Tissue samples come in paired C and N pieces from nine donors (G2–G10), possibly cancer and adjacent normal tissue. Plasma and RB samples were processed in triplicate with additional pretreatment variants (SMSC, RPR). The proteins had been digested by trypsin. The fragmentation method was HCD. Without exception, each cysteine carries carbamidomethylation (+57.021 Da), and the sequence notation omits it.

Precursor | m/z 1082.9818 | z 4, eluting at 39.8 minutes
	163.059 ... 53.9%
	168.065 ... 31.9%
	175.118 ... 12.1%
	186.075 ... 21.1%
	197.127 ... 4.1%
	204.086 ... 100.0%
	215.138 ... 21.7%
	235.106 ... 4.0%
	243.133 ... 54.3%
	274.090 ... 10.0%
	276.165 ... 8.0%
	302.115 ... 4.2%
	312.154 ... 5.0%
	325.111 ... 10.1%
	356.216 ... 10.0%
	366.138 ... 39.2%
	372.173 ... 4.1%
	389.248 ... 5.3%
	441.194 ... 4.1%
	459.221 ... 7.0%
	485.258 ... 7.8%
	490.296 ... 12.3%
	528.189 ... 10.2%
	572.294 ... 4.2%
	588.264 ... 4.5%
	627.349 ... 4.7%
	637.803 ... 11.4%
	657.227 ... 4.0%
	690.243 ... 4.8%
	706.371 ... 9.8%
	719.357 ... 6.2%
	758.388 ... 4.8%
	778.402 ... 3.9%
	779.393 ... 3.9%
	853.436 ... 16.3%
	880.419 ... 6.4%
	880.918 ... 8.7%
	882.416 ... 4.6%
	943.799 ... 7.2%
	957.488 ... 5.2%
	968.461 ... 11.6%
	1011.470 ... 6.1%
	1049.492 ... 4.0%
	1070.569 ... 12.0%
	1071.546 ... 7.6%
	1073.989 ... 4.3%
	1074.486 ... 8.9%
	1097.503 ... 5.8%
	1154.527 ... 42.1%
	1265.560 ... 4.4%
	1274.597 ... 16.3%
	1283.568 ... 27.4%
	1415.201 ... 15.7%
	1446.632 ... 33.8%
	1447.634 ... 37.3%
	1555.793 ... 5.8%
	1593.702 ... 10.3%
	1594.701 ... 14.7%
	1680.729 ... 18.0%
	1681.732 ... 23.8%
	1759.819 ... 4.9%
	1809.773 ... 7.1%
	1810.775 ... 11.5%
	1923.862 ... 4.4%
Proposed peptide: MATPLLMQALPM[+15.9949]GALPQGPMQNATK carrying about 1703 Da of N-glycan of unsettled composition - 90%
Fragment assignments:
168.065 → HexNAc-2H2O
186.075 → HexNAc-H2O
204.086 → HexNAc
302.115 → internal-PM[+15.9949]G
366.138 → HexHexNAc
528.189 → Hex2HexNAc
627.349 → b6
758.388 → b7
880.419 → Y5⁴⁺
943.799 → Y1³⁺
957.488 → b9
1070.569 → b10
1415.201 → Y1²⁺
1555.793 → b15
1759.819 → Y5²⁺